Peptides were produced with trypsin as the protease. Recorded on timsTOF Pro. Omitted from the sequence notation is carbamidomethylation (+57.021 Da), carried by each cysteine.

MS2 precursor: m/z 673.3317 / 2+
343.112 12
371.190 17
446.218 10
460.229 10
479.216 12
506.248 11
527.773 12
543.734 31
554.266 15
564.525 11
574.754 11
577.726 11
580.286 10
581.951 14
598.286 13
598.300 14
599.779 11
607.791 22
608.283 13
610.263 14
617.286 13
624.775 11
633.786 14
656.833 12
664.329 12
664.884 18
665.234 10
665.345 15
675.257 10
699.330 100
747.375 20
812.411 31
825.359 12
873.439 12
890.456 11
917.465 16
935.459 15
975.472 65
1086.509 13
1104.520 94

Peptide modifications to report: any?
No reportable modification.

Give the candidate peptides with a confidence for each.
{"LQEYITQEGHK": 0.99}

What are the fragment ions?
- b3, 371.190
- y5-H2O, 580.286
- y5, 598.300
- y10-H2O++, 607.791
- y10-NH3++, 608.283
- precursor-H2O++, 664.329
- y6, 699.330
- y7, 812.411
- y8, 975.472
- y9-H2O, 1086.509
- y9, 1104.520

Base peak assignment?
The ion y6 gives the peak at m/z 699.330; it corresponds to the last 6 residues (TQEGHK), charge 1+.

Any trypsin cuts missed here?
None were missed.

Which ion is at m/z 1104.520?
Identity of m/z 1104.520: y9 - the last 9 residues (EYITQEGHK), charge 1+.

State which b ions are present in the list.
b3.